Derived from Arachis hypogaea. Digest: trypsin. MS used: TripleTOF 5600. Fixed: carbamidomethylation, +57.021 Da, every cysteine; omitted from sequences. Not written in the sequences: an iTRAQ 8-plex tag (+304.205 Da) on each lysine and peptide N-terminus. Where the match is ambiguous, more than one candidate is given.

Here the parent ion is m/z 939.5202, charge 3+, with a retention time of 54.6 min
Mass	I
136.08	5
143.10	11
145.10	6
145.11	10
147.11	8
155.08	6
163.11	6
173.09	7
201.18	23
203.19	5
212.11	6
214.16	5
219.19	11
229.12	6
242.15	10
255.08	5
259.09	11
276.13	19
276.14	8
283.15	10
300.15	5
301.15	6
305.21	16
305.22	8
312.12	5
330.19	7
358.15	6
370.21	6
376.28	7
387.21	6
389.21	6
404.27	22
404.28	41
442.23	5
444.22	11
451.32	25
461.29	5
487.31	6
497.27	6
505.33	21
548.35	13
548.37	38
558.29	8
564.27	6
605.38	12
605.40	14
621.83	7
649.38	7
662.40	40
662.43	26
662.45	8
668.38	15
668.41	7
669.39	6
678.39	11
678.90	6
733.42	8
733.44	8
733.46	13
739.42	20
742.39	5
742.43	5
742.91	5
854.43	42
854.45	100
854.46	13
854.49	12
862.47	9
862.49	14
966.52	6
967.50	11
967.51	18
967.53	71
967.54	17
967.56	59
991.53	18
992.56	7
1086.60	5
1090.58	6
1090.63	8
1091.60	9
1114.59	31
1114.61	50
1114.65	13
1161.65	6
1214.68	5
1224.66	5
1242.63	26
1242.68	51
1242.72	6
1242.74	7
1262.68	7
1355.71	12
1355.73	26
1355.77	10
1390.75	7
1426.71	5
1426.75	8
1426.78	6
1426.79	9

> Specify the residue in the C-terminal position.
It is lysine (K).

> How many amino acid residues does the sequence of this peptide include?
22 amino acid residues.

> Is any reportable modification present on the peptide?
No modifications to list.

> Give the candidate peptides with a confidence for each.
VTYADLFQLAGATAVEEAGGPK - 99%

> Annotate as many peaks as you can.
* 136.08 = immonium Y
* 242.15 = int LAG
* 300.15 = int ADL
* 301.15 = int AGAT
* 370.21 = int QLAG
* 376.28 = a1
* 389.21 = int LFQ
* 404.28 = b1
* 451.32 = y1
* 487.31 = b2-H2O
* 505.33 = b2
* 548.37 = y2
* 605.40 = y3
* 662.40 = y4
* 668.38 = b3
* 733.44 = y5
* 739.42 = b4
* 854.46 = b5
* 862.49 = y6
* 967.54 = b6
* 991.53 = y7
* 1114.61 = b7
* 1161.65 = y9
* 1214.68 = a8
* 1224.66 = b8-H2O
* 1242.68 = b8
* 1262.68 = y10
* 1355.77 = b9
* 1390.75 = y12
* 1426.79 = b10